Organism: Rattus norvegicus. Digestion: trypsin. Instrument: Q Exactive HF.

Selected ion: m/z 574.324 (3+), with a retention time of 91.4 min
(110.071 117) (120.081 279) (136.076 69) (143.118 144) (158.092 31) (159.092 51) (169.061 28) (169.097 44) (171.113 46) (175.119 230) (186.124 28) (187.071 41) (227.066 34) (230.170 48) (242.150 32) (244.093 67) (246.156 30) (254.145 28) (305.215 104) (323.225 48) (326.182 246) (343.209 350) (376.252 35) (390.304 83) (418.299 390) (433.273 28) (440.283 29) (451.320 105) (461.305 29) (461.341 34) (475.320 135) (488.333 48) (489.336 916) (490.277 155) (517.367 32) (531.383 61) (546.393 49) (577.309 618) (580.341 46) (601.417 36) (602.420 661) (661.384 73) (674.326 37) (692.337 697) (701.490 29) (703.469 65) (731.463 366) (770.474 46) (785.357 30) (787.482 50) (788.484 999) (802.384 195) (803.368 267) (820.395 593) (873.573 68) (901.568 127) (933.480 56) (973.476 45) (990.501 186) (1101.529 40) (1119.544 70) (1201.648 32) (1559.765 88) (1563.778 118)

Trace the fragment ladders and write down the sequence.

The precursor m/z of 574.324 at charge 3+ translates to a neutral mass of 1719.950 Da.

y ions, from the C-terminus, starting at water plus a proton (19.018):
y1 175.119: +156.101 = R
y2 246.156: +71.037 = A
y3 343.209: +97.053 = P
y4 490.277: +147.068 = F
y5 577.309: +87.032 = S
y6 692.337: +115.028 = D
y7 820.395: +128.058 = Q
y8 933.480: +113.085 = L/I
y9 990.501: +57.021 = G
y10 1119.544: +129.043 = E
Remainder from the last y ion to MH+: 601.41 = an unassigned stretch

With a proton (1.007) as the starting point, the b ladder from the N-terminus reads:
b1 418.299: +417.292 = L/I with the terminal +304.21
b2 489.336: +71.037 = A
b3 602.420: +113.084 = L/I
b4 731.463: +129.043 = E
b5 788.484: +57.021 = G
b6 901.568: +113.084 = L/I

The peptide [TMTpro]-LAIEGLQDSFPAR is the match, with a theoretical mass of 1719.948 Da. The mass differences alone cannot distinguish L from I.

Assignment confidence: very strong
Fragment annotation: immonium F 120.08 | internal GL-28 143.12 | y1-17 158.09 | internal EG-18 169.06 | internal PA 169.10 | internal GL 171.11 | y1 175.12 | internal EG 187.07 | internal LQ 242.15 | internal QD 244.09 | y2 246.16 | cleaved tag 305.22 | y3-17 326.18 | y3 343.21 | a1 390.30 | b1 418.30 | a2 461.34 | b2 489.34 | y4 490.28 | y5 577.31 | b3 602.42 | y6-18 674.33 | y6 692.34 | a4 703.47 | b4 731.46 | b5-18 770.47 | b5 788.48 | y7-18 802.38 | y7-17 803.37 | y7 820.40 | a6 873.57 | b6 901.57 | y8 933.48 | y9-17 973.48 | y9 990.50 | y10-18 1101.53 | y10 1119.54